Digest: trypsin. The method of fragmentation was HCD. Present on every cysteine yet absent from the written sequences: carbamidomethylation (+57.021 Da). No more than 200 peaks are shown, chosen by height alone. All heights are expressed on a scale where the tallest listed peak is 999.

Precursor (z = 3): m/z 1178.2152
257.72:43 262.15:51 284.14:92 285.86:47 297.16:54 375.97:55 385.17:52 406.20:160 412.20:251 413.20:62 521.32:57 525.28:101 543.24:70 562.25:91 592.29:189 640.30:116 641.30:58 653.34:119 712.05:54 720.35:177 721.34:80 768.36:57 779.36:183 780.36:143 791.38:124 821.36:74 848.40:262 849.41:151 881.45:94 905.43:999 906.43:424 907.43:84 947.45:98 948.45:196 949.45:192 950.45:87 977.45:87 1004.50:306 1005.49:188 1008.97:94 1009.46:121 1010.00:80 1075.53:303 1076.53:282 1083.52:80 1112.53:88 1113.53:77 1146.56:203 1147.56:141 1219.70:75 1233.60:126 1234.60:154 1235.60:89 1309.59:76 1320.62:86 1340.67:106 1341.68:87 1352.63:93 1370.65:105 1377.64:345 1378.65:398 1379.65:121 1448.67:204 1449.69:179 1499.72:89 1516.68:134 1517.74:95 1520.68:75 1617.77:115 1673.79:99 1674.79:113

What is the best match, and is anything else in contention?
GAPWQLDLGSSEQFPDMGPAAGSSAAVGGAGAWGSSR (confidence 0.98)

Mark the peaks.
262.15 is y2; 284.14 is PW internal; 297.16 is GPAA internal; 406.20 is y4; 412.20 is b4; 413.20 is b4 isotope; 525.28 is PWQL internal; 592.29 is y5; 653.34 is b6; 720.35 is y7; 721.34 is y7 isotope; 768.36 is b7; 791.38 is y8; 848.40 is y9; 849.41 is y9 isotope; 881.45 is b8; 905.43 is y10; 906.43 is y10 isotope; 907.43 is y10 2nd isotope; 1004.50 is y11; 1008.97 is y23++; 1009.46 is y23++ isotope; 1075.53 is y12; 1076.53 is y12 isotope; 1112.53 is b11; 1113.53 is b11 isotope; 1146.56 is y13; 1147.56 is y13 isotope; 1233.60 is y14; 1234.60 is y14 isotope; 1235.60 is y14 2nd isotope; 1320.62 is y15; 1352.63 is b13-NH3; 1377.64 is y16; 1378.65 is y16 isotope; 1379.65 is y16 2nd isotope; 1448.67 is y17; 1516.68 is b14; 1673.79 is y20; 1674.79 is y20 isotope

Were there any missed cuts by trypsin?
None present.

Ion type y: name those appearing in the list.
y2, y4, y5, y7, y8, y9, y10, y11, y12, y13, y14, y15, y16, y17, y20 and y23.

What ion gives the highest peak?
m/z 905.43 corresponds to y10, i.e. the last 10 residues (GGAGAWGSSR), charge 1+.

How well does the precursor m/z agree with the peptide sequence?
theoretical_mz=1178.2111; error=+3.5 ppm.